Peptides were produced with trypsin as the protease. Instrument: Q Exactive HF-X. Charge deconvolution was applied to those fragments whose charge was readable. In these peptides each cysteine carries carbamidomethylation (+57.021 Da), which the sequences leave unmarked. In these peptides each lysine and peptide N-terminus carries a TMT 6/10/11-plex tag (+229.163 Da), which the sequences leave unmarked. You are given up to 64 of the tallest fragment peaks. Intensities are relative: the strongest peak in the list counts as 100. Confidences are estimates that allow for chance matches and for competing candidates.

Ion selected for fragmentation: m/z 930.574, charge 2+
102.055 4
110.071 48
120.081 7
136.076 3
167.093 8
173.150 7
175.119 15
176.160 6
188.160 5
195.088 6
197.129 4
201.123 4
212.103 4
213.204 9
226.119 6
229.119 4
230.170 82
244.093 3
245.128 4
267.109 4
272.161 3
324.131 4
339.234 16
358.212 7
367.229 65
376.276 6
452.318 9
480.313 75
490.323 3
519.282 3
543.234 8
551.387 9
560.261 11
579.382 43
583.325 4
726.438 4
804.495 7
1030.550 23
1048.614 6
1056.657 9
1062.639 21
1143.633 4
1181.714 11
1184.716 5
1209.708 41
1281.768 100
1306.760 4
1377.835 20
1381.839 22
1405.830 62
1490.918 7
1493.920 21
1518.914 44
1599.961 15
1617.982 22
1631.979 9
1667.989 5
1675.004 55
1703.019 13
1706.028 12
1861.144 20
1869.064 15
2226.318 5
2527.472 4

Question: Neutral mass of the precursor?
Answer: First m/z − 1.00728, then × 2: 1859.133 Da.

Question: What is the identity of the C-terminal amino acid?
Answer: R = arginine.

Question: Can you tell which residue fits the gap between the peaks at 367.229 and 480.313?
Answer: The residue matching the gap of 113.084 is leucine or isoleucine (L/I), residue mass 113.084.

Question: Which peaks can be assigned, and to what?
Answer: [(1281.768, "y12"), (230.170, "whole tag"), (480.313, "b2"), (367.229, "b1"), (110.071, "immonium H"), (579.382, "b3"), (1493.920, "y14"), (339.234, "a1"), (175.119, "y1"), (1056.657, "y9"), (452.318, "a2"), (551.387, "a3"), (358.212, "internal-PFL"), (120.081, "immonium F"), (804.495, "b6"), (226.119, "internal-PGA"), (1048.614, "b8"), (1184.716, "y11"), (583.325, "internal-PGAPFL"), (245.128, "internal-PF"), (197.129, "internal-VP")]

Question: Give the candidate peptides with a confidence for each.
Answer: HLVPGAPFLLQALVR
Assignment confidence: firm